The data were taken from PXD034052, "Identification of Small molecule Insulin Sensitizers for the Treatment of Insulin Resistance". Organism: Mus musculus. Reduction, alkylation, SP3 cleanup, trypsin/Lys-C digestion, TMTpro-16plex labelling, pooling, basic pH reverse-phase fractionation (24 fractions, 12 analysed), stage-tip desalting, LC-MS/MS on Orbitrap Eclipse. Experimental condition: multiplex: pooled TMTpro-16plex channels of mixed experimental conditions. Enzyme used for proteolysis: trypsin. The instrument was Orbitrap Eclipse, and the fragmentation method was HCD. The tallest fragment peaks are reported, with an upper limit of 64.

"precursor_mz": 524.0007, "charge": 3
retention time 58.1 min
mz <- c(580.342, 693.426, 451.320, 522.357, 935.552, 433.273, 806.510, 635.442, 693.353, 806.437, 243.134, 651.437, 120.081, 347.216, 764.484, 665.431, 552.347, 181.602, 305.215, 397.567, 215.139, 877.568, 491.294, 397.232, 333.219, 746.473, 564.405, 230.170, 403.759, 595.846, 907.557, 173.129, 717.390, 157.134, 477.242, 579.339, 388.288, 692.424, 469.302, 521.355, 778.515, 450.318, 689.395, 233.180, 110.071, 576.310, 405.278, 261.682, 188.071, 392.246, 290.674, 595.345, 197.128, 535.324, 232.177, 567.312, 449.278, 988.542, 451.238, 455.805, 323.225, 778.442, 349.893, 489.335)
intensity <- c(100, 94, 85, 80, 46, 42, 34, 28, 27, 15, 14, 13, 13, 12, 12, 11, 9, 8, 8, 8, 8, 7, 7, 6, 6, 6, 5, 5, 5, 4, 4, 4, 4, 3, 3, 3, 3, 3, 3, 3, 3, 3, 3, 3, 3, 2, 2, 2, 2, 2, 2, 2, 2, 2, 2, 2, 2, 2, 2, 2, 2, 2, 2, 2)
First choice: [TMTpro]-QFILELAK[TMTpro] 0.99
Modified residues: a TMTpro tag on the N-terminus and a TMTpro tag on K8; Elemental formula: C62[13C]14H126N12[15N]4O18; Calculated mass: 1568.9787 Da; Mass error: +1.0 ppm; Taxon: Mus musculus; Residues the ladder does not order: none
Matched peaks:
| m/z | ion |
|---|---|
| 580.342 | b2 |
| 693.426 | b3 |
| 451.320 | y1 |
| 522.357 | y2 |
| 935.552 | b5 |
| 433.273 | b1 |
| 806.510 | b4 |
| 635.442 | y3 |
| 243.134 | internal LE |
| 120.081 | Imm-F |
| 764.484 | y4 |
| 665.431 | a3 |
| 552.347 | a2 |
| 305.215 | cleaved tag |
| 215.139 | internal LE-CO |
| 877.568 | y5 |
| 746.473 | y4-H2O |
| 907.557 | a5 |
| 469.302 | internal ILEL |
| 778.515 | a4 |
| 405.278 | a1 |
| 261.682 | y2^2 |